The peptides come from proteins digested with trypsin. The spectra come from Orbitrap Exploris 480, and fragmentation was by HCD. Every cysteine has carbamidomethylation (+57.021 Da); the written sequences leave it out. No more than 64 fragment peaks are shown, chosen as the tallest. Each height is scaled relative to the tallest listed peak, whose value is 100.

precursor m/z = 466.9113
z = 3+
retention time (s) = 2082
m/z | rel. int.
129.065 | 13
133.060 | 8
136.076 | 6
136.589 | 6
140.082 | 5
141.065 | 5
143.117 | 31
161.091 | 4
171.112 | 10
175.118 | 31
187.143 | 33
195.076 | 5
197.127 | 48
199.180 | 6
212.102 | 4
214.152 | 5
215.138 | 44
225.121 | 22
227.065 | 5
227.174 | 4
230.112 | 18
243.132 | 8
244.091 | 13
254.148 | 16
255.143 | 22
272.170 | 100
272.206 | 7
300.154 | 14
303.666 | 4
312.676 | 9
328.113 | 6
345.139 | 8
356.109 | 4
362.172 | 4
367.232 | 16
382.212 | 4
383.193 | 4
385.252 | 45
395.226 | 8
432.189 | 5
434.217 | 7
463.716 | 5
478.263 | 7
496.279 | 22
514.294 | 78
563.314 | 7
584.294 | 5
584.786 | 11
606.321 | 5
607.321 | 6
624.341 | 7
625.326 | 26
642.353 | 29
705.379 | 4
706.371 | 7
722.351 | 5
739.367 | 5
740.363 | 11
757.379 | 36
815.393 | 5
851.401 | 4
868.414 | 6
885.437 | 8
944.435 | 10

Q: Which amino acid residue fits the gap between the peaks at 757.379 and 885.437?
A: That is a gap of 128.058, so it matches glutamine (Q) (residue mass 128.059).

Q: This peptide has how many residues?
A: It has 12 residues.

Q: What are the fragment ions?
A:
175.118 y1+ +R
272.170 y2+ +P
136.589 y2++
385.252 y3+ +I
243.132 b2+ +EL
300.154 b3+ +G
514.294 b5+ +LT
642.353 b6+ +Q
757.379 b7+ +D
885.437 b8+ +Q
255.143 y2-NH3+
312.676 y5-H2O++
740.363 y6-NH3+
434.217 y7-H2O++
225.121 b2-H2O+
395.226 b4-H2O+
496.279 b5-H2O+
624.341 b6-H2O+
625.326 b6-NH3+
739.367 b7-H2O+
868.414 b8-NH3+
215.138 a2+
143.117 internal LG-CO
171.112 internal LG
212.102 internal TQ-H2O
230.112 internal TQ
244.091 internal QD
345.139 internal TQD

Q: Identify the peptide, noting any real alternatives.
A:
1) ELGLTQDQEIPR (confidence 99%)

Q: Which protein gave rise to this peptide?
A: Protein sepa-1 (sepa-1, G5EC37), residues 415 to 426.

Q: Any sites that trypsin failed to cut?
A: Missed cleavages: none.

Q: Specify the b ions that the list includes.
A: b2, b3, b5, b6, b7 and b8.

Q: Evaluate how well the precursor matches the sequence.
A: Calc. m/z 466.9123, error -2.1 ppm.